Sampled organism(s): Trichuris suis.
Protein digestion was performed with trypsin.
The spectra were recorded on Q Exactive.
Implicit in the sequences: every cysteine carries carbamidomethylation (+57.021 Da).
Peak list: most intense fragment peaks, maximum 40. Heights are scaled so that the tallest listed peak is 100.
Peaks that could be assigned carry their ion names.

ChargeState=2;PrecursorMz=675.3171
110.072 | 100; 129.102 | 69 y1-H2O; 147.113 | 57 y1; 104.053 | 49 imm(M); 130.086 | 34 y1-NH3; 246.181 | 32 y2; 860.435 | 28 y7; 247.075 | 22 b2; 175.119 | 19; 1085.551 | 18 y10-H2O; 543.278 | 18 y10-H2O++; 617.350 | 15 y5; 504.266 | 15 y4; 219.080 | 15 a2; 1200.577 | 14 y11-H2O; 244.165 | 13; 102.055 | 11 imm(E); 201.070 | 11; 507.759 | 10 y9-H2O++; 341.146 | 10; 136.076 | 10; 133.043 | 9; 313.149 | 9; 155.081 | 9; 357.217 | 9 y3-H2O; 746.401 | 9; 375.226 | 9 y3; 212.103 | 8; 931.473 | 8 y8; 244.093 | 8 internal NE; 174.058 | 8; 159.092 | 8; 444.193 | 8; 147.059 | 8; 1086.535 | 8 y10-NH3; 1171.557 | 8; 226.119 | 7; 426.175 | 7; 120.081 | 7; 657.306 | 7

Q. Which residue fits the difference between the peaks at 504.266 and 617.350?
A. It works out to 113.084, which fits leucine or isoleucine (L/I) (residue mass 113.084).

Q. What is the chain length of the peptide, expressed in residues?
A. 12 residues long.

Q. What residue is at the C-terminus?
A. Lysine, symbol K.

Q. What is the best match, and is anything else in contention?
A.
1. MDATANELEEVK: secure

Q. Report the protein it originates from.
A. Protein disulfide-isomerase (M513_06612, A0A085N2H7), residues 421 to 432.

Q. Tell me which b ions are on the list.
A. b2.

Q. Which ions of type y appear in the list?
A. y1, y2, y3, y4, y5, y7 and y8.

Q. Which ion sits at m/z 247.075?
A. m/z 247.075 represents b2, namely the first 2 residues (MD), charge 1+.